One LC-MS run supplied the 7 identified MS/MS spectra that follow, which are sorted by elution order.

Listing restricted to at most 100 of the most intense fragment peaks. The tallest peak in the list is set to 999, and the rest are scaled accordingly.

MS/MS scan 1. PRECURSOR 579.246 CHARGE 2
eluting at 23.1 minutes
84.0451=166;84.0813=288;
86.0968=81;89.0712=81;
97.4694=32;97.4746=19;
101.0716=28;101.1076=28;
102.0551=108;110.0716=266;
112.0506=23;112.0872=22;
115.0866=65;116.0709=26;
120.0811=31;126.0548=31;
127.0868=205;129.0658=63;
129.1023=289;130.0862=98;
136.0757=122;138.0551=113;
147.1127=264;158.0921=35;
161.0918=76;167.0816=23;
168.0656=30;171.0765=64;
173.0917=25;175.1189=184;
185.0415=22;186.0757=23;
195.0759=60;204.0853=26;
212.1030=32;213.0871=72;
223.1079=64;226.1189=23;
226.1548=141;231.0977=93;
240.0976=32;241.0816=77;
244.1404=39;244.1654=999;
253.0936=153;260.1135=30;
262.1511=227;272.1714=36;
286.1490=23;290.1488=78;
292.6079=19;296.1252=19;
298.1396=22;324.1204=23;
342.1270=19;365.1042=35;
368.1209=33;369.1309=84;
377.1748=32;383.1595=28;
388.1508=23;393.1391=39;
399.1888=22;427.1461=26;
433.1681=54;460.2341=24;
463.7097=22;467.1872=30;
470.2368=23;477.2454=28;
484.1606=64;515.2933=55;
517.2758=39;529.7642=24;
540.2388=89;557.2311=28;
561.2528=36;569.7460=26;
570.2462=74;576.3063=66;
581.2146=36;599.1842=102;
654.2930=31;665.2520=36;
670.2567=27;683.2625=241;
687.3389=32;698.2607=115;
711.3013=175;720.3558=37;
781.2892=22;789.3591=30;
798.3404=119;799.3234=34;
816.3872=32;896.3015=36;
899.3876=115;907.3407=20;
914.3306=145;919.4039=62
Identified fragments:
147.1127,y1 +K
244.1654,y2 +P
460.2341,y4 +TD
789.3591,y7 +DDV
463.7097,y8++ +H
369.1309,b3 +AC[+57.0215]H
484.1606,b4 +D
599.1842,b5 +D
698.2607,b6 +V
914.3306,b8 +TD
129.1023,y1-H2O
130.0862,y1-NH3
226.1548,y2-H2O
781.2892,b7-H2O
670.2567,a6
570.2462,precursor-H2O++
368.1209,internal-HDD
467.1872,internal-HDDV
84.0813,Imm-K-NH3
101.1076,Imm-K
110.0716,Imm-H
Assignment: AC[+57.0215]HDDVTDPK
ID confidence: almost certain, 99%
Competing matches: none in contention
Mods: carbamidomethylation on C2
Explained intensity: 41%
Backbone bonds with an ion: 7 of 9
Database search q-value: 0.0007
Taxon: Mus musculus
Observed mass: 1156.477 Da
Residues the ladder does not order: A1-C2, T7-D8

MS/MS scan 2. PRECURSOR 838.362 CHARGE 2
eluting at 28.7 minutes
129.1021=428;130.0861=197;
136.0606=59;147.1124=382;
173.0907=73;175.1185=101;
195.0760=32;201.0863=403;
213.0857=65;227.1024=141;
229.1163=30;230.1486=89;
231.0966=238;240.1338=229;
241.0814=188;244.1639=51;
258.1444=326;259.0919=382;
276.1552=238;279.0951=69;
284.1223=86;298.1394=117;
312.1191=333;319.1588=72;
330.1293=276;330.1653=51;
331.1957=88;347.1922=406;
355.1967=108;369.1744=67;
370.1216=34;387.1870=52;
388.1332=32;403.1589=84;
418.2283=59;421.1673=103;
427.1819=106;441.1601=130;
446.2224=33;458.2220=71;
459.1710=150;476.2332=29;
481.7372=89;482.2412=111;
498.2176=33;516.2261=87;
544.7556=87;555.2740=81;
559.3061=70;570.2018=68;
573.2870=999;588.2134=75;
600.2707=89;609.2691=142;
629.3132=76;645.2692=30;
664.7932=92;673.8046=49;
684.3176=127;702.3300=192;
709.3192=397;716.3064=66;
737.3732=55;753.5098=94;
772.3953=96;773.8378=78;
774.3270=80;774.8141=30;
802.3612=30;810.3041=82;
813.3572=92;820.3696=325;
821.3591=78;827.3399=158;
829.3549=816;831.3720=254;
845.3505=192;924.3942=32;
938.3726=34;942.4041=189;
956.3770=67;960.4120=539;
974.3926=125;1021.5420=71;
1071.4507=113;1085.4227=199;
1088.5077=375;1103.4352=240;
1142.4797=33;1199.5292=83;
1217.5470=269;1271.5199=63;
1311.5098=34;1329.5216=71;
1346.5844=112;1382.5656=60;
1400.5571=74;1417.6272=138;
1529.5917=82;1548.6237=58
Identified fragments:
147.1124,y1 +K
276.1552,y2 +E
347.1922,y3 +A
476.2332,y4 +E
573.2870,y5 +P
702.3300,y6 +E
831.3720,y7 +E
960.4120,y8 +E
1088.5077,y9 +K
544.7556,y9++
1217.5470,y10 +E
1346.5844,y11 +E
673.8046,y11++
1417.6272,y12 +A
709.3192,y12++
773.8378,y13++ +E
259.0919,b2 +EE
330.1293,b3 +A
459.1710,b4 +E
588.2134,b5 +E
716.3064,b6 +K
845.3505,b7 +E
974.3926,b8 +E
1103.4352,b9 +E
1329.5216,b11 +PE
1400.5571,b12 +A
129.1021,y1-H2O
130.0861,y1-NH3
258.1444,y2-H2O
330.1653,y3-NH3
458.2220,y4-H2O
555.2740,y5-H2O
684.3176,y6-H2O
813.3572,y7-H2O
942.4041,y8-H2O
1199.5292,y10-H2O
600.2707,y10-H2O++
664.7932,y11-H2O++
241.0814,b2-H2O
312.1191,b3-H2O
441.1601,b4-H2O
570.2018,b5-H2O
827.3399,b7-H2O
956.3770,b8-H2O
1085.4227,b9-H2O
1311.5098,b11-H2O
1382.5656,b12-H2O
231.0966,a2
829.3549,precursor-H2O++
173.0907,internal-EA-CO
201.0863,internal-EA
227.1024,internal-EP
298.1394,internal-PEA
369.1744,internal-EEK-H2O
370.1216,internal-EEE-H2O
387.1870,internal-EEK
388.1332,internal-EEE
427.1819,internal-EPEA
516.2261,internal-EEKE
Assignment: EEAEEKEEEPEAEK
ID confidence: almost certain, 99%
Competing matches: none in contention
Mods: none
Explained intensity: 78%
Backbone bonds with an ion: 13 of 13
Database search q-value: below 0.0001
Taxon: Mus musculus
Observed mass: 1674.709 Da
Residues the ladder does not order: none

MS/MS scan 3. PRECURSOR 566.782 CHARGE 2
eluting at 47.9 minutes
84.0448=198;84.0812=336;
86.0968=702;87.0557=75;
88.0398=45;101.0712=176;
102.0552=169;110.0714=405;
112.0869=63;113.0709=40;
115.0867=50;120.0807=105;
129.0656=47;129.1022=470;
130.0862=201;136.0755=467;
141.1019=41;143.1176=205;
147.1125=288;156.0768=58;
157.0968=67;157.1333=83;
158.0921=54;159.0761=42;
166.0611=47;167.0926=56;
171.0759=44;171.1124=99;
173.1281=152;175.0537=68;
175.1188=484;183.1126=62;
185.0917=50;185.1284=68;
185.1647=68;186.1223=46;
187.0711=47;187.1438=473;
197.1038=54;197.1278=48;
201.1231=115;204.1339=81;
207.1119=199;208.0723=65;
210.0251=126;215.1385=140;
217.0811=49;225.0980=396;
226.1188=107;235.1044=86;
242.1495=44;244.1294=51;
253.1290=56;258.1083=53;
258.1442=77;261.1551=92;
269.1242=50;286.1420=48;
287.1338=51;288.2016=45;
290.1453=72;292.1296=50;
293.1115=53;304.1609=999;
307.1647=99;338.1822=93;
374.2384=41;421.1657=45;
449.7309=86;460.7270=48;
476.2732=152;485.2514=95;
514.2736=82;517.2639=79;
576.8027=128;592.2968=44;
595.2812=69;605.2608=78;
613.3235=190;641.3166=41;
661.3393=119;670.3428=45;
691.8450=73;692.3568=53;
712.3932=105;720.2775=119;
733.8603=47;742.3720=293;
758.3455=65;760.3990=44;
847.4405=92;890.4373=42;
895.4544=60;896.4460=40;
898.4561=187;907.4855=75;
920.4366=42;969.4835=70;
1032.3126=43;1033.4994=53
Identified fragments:
175.1188,y1 +R
288.2016,y2 +I
613.3235,y5 +HGM
307.1647,y5++
712.3932,y6 +V
898.4561,y8 +GE
449.7309,y8++
969.4835,y9 +A
485.2514,y9++
235.1044,b2 +YA
292.1296,b3 +G
421.1657,b4 +E
158.0921,y1-NH3
207.1119,a2
258.1083,internal-AGE
84.0448,Imm-E-H2O
86.0968,Imm-L/I
102.0552,Imm-E
110.0714,Imm-H
112.0869,Imm-R-NH3
136.0755,Imm-Y
Assignment: YAGEVHGMIR
ID confidence: almost certain, 99%
Competing matches: none in contention
Mods: none
Explained intensity: 31%
Backbone bonds with an ion: 7 of 9
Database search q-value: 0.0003
Taxon: Mus musculus
Observed mass: 1131.549 Da
Residues the ladder does not order: H6-M8
Likely interfering peptide: VGESVFHTTR [z=2] - b2 157.0968, b3 286.1420, y4 514.2736, y5 661.3393, y7 847.4405, y9 1033.4994

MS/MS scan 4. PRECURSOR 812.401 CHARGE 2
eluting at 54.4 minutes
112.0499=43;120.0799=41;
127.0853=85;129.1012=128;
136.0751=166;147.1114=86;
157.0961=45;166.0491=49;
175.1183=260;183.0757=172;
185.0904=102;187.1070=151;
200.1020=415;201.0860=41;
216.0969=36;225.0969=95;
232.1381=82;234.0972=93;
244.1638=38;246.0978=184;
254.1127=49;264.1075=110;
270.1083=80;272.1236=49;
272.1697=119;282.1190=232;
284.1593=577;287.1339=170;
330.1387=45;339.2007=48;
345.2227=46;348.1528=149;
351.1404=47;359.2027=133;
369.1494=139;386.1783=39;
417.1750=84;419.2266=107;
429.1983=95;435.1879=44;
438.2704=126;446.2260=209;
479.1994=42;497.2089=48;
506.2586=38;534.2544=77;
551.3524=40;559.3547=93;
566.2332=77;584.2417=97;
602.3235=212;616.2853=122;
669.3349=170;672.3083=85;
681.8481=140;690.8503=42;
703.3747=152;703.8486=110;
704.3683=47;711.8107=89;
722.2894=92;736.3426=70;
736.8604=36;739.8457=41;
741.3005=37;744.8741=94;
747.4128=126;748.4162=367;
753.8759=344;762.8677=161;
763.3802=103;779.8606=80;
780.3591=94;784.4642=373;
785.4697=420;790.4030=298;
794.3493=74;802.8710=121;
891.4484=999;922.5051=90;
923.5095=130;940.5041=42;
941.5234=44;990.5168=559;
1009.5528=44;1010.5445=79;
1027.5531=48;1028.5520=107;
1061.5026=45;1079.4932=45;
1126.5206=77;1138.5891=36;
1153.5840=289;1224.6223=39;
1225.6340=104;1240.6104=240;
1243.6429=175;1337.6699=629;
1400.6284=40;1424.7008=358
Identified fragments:
175.1183,y1 +R
359.2027,y3 +PS
602.3235,y6 +GVS
703.3747,y7 +T
790.4030,y8 +S
891.4484,y9 +T
446.2260,y9++
990.5168,y10 +V
1153.5840,y11 +Y
1240.6104,y12 +S
1337.6699,y13 +P
669.3349,y13++
1424.7008,y14 +S
200.1020,b2 +AQ
287.1339,b3 +S
1079.4932,b11
703.8486,y14-H2O++
183.0757,b2-NH3
270.1083,b3-NH3
129.1012,internal-GV-CO
157.0961,internal-GV
185.0904,internal-SP
187.1070,internal-VS
216.0969,internal-QS
254.1127,internal-SPS-H2O
272.1236,internal-SPS
284.1593,internal-VSP
348.1528,internal-PSY
435.1879,internal-SPSY
136.0751,Imm-Y
Assignment: AQSPSYVTSTGVSPSR
ID confidence: almost certain, 99%
Competing matches: none in contention
Mods: none
Explained intensity: 51%
Backbone bonds with an ion: 12 of 15
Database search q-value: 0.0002
Taxon: Mus musculus
Observed mass: 1622.787 Da
Residues the ladder does not order: A1-Q2, V12-S13, P14-S15

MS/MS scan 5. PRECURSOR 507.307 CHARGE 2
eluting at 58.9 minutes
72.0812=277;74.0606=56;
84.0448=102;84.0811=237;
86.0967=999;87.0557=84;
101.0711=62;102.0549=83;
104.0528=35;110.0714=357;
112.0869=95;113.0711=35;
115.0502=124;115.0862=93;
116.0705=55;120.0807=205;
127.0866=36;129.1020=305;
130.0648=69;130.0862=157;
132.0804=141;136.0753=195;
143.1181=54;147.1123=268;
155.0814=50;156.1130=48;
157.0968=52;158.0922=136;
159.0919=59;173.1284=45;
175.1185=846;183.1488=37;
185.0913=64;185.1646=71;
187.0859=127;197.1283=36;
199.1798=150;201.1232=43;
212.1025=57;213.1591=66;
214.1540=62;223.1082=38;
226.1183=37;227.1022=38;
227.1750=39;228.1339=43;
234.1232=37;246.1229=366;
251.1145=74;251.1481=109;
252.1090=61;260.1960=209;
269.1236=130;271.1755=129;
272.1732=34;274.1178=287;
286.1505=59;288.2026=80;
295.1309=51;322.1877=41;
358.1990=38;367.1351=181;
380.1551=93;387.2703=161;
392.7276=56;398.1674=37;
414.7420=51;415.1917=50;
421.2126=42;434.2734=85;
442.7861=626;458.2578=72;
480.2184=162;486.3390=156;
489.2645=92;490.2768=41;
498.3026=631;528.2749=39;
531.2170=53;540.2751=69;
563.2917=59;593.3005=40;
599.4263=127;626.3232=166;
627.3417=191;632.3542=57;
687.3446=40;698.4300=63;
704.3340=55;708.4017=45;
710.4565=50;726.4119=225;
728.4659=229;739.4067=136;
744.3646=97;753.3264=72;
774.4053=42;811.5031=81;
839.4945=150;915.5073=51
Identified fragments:
175.1185,y1 +R
288.2026,y2 +L
387.2703,y3 +V
486.3390,y4 +V
599.4263,y5 +L
728.4659,y6 +E
442.7861,y7++ +R
286.1505,b2 +ER
415.1917,b3 +E
528.2749,b4 +L
627.3417,b5 +V
726.4119,b6 +V
839.4945,b7 +L
158.0922,y1-NH3
271.1755,y2-NH3
710.4565,y6-H2O
434.2734,y7-NH3++
269.1236,b2-NH3
398.1674,b3-NH3
708.4017,b6-H2O
102.0549,a1
811.5031,a7
498.3026,precursor-H2O++
185.1646,internal-LV-CO
213.1591,internal-LV
72.0812,Imm-V
84.0448,Imm-E-H2O
86.0967,Imm-L/I
112.0869,Imm-R-NH3
Assignment: ERELVVLR
ID confidence: almost certain, 99%
Competing matches: none in contention
Mods: none
Explained intensity: 47%
Backbone bonds with an ion: 7 of 7
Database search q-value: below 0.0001
Taxon: Mus musculus
Observed mass: 1012.599 Da
Residues the ladder does not order: none
Likely interfering peptide: SWLHNDLK [z=2] - y1 147.1123, y2 260.1960, b2 274.1178, y4 489.2645, y5 626.3232, y6 739.4067, b6 753.3264

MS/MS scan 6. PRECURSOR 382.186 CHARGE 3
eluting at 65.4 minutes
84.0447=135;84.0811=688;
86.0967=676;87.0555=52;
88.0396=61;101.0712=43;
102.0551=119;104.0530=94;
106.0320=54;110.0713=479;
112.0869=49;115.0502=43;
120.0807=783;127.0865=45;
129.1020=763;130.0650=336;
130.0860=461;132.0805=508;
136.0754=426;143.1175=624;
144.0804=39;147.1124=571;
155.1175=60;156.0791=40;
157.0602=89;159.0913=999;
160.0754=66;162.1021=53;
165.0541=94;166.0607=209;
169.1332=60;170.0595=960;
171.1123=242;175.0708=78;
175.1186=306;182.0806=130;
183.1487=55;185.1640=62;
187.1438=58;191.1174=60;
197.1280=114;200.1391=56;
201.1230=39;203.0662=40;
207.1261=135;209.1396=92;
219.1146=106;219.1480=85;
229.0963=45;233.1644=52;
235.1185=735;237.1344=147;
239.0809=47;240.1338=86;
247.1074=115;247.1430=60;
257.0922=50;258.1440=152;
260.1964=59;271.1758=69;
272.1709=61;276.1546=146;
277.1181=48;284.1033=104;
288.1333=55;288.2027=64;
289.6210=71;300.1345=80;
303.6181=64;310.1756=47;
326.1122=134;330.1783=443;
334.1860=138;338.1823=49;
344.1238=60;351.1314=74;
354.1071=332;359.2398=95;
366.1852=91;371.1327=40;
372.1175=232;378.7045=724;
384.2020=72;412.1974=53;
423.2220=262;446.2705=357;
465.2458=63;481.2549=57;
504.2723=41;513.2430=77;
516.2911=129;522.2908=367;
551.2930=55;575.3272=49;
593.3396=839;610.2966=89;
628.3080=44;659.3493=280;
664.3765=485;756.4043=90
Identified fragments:
147.1124,y1 +K
276.1546,y2 +E
423.2220,y3 +F
522.2908,y4 +V
659.3493,y5 +H
330.1783,y5++
756.4043,y6 +P
378.7045,y6++
129.1020,y1-H2O
130.0860,y1-NH3
258.1440,y2-H2O
371.1327,b3-H2O
334.1860,internal-PHV
384.2020,internal-HVF
481.2549,internal-PHVF
513.2430,internal-HVFE
610.2966,internal-PHVFE
84.0447,Imm-E-H2O
84.0811,Imm-K-NH3
88.0396,Imm-D
102.0551,Imm-E
110.0713,Imm-H
120.0807,Imm-F
159.0913,Imm-W
Assignment: WSDPHVFEK
ID confidence: almost certain, 99%
Competing matches: none in contention
Mods: none
Explained intensity: 41%
Backbone bonds with an ion: 6 of 8
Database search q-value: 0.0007
Taxon: Mus musculus
Observed mass: 1143.536 Da
Residues the ladder does not order: W1-D3

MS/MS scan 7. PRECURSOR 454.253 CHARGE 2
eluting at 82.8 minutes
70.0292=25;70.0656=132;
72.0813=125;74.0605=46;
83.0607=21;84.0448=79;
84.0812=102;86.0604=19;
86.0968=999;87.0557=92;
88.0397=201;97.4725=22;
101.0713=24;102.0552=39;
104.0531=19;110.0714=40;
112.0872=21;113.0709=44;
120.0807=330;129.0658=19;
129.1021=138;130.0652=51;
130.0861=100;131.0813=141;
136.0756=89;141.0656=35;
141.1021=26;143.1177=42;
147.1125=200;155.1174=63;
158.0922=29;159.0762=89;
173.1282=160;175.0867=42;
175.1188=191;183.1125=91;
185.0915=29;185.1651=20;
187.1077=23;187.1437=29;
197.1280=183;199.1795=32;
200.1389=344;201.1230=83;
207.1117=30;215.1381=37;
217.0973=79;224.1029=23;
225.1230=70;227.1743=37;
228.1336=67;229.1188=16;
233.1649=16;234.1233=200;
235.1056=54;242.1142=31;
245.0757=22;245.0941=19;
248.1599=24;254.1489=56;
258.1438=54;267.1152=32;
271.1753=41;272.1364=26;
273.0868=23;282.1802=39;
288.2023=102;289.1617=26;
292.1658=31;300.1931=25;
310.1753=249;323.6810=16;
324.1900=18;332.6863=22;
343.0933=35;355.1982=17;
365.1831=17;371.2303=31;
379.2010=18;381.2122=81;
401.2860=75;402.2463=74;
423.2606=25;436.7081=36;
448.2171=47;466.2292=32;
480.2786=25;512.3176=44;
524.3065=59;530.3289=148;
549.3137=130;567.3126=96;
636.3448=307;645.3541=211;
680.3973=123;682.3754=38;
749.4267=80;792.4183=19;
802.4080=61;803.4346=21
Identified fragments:
175.1188,y1 +R
289.1617,y2 +N
402.2463,y3 +L
549.3137,y4 +F
636.3448,y5 +S
749.4267,y6 +L
159.0762,b2 +AS
158.0922,y1-NH3
272.1364,y2-NH3
141.0656,b2-H2O
254.1489,b3-H2O
131.0813,a2
86.0968,Imm-L/I
87.0557,Imm-N
112.0872,Imm-R-NH3
120.0807,Imm-F
Assignment: ASLSFLNR
ID confidence: almost certain, 99%
Competing matches: none in contention
Mods: none
Explained intensity: 33%
Backbone bonds with an ion: 6 of 7
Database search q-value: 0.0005
Taxon: Mus musculus
Observed mass: 906.491 Da
Residues the ladder does not order: A1-S2

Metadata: The analysed material came from Mus musculus. Conditions of this sample: genotype: wild type. The enzyme used for digestion was trypsin. Spectra were acquired by HCD fragmentation; the instrument was Q Exactive Plus.